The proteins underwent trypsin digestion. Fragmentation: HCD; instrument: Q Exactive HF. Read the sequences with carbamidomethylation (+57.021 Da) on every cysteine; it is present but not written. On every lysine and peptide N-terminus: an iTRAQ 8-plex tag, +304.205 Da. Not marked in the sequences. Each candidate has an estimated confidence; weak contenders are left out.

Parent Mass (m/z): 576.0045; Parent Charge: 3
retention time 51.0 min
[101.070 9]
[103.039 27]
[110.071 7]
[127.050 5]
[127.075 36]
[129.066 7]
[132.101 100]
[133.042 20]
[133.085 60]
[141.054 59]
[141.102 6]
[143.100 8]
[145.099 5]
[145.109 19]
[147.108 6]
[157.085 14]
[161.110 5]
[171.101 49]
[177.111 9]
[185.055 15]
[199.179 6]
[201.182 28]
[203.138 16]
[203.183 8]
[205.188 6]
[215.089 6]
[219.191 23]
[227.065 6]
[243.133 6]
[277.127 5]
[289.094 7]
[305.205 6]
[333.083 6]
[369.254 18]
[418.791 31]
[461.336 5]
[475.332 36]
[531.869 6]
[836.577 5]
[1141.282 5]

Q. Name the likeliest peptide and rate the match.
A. KVIIEDCGAL
Certainty: almost certain

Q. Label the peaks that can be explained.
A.
- 132.10: y1
- 475.33: b3(2+)
- 418.79: b2(2+)
- 133.04: imm(C(cam))
- 369.25: b1(2+)
- 203.14: y2
- 289.09: int(CGA)
- 531.87: b4(2+)
- 333.08: int(DCG)
- 836.58: b2

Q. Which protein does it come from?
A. Peptidyl-prolyl cis-trans isomerase (Q5U0U2), residues 185 to 194; the same sequence is also encoded elsewhere (other genes: 1).

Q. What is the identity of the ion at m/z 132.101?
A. The m/z 132.101 peak is y1, meaning the last residue (L), charge 1+.